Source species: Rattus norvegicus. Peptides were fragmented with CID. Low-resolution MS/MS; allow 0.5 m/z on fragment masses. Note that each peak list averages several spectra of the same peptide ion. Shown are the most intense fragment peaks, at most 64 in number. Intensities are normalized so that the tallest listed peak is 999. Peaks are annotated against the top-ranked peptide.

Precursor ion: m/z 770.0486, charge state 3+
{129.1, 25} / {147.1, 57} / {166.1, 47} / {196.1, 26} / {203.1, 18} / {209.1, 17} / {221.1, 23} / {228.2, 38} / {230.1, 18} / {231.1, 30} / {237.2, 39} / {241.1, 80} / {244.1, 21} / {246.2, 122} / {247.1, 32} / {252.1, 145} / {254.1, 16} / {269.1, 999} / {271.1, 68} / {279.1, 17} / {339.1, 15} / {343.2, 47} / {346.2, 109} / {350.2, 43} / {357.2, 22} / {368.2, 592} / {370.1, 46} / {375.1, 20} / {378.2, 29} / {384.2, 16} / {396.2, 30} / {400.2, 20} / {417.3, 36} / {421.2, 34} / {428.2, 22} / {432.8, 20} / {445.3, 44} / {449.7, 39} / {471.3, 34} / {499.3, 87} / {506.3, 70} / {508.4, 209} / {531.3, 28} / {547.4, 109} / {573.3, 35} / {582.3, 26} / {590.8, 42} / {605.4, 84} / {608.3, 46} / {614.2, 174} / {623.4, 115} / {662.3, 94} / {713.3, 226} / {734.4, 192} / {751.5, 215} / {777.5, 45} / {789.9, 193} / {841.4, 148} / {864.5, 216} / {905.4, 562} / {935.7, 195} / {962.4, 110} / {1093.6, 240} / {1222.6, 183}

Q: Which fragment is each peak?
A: 147.1 is y(1) +K, 246.2 is y(2) +V, 508.4 is y(4) +YV, 623.4 is y(5) +D, 751.5 is y(6) +K, 864.5 is y(7) +I, 432.8 is y(7)^2+, 935.7 is y(8) +A, 1093.6 is y(10) +AS, 547.4 is y(10)^2+, 1222.6 is y(11) +E, 662.3 is y(12)^2+ +T, 734.4 is y(14)^2+ +GS, 905.4 is y(17)^2+ +DVQ, 269.1 is b(2) +MH, 368.2 is b(3) +V, 499.3 is b(4) +M, 614.2 is b(5) +D, 713.3 is b(6) +V, 357.2 is b(6)^2+, 841.4 is b(7) +Q, 421.2 is b(7)^2+, 449.7 is b(8)^2+ +G, 608.3 is b(11)^2+ +STE, 129.1 is y(1)-H2O, 228.2 is y(2)-H2O, 605.4 is y(5)-H2O, 252.1 is b(2)-NH3, 350.2 is b(3)-H2O, 241.1 is a(2), 789.9 is y(15)-NH3^2+ or y(15)-H2O^2+

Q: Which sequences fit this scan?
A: MHVMDVQGSTEASAIKDYVVK, 0.99

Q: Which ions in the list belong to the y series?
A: y1, y2, y4, y5, y6, y7, y8, y10, y11, y12, y14 and y17.

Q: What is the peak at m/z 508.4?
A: Peak at m/z 508.4, assigned y(4): the last 4 residues (YVVK), charge 1+.

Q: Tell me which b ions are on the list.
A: b2, b3, b4, b5, b6, b7, b8 and b11.